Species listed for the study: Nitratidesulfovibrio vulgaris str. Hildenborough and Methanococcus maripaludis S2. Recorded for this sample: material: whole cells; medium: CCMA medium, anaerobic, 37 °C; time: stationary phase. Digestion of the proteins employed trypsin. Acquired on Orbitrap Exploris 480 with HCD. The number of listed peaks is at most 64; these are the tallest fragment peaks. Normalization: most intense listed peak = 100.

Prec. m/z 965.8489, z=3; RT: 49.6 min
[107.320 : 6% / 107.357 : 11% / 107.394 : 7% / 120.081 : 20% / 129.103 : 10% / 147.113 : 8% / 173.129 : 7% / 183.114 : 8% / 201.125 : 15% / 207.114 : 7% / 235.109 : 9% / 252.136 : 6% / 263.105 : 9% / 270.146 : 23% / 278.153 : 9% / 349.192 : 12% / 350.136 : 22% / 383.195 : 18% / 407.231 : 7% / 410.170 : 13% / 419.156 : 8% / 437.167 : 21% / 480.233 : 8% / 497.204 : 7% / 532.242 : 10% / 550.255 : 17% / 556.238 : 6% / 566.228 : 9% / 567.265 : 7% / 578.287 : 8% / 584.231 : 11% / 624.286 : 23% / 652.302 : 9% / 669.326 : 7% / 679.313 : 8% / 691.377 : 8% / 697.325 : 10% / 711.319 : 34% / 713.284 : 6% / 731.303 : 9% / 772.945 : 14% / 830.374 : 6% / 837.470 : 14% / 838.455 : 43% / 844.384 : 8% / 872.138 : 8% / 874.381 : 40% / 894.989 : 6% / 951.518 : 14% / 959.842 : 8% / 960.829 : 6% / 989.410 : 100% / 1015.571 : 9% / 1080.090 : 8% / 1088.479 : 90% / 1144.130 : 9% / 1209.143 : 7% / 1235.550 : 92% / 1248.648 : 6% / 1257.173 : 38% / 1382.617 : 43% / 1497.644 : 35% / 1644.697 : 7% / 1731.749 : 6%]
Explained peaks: 578.287: y6; 691.377: y7 +L; 772.945: y15 2+; 837.470: y16 2+ +E; 894.989: y17 2+ +D; 951.518: y18 2+ +L; 1015.571: y19 2+ +K; 1080.090: y20 2+ +E; 1144.130: y21 2+ +Q; 1257.173: y23 2+ +PE; 872.138: y24 3+ +T; 383.195: b4; 1248.648: y23-NH3 2+; 959.842: precursor-H2O 3+
Suggested sequence: (pyro)-QGITPEQEKLDELRDLTAALLTSGTGR, 90%
Modifications: cyclisation to pyroglutamate on the N-terminus | Chemical formula: C123H207N35O45 | Monoisotopic mass: 2894.4985 Da | Error: +9.1 ppm | Share of listed intensity explained: 16% | Bonds covered: 11 of 26 | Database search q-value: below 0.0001 | Protein: BioF2-like acetyltransferase domain-containing protein (DVU_2898, Q727F7) | Position in protein: 209-235 | Organism: Nitratidesulfovibrio vulgaris | Precursor neutral mass: 2894.525 Da | Order taken from the database: Q1-I3, P5-E6, L13-L20, T22-R27
Further peaks fit a co-eluting peptide: ISSFDFFVDYSGSMAMK [z=2] - 147.113: y1; 201.125: b2; 278.153: y2; 349.192: y3; 480.233: y4; 550.255: b5; 567.265: y5; 624.286: y6; 697.325: b6; 711.319: y7; 874.381: y8; 989.410: y9; 1088.479: y10; 1235.550: y11; 1382.617: y12; 1497.644: y13; 1731.749: y15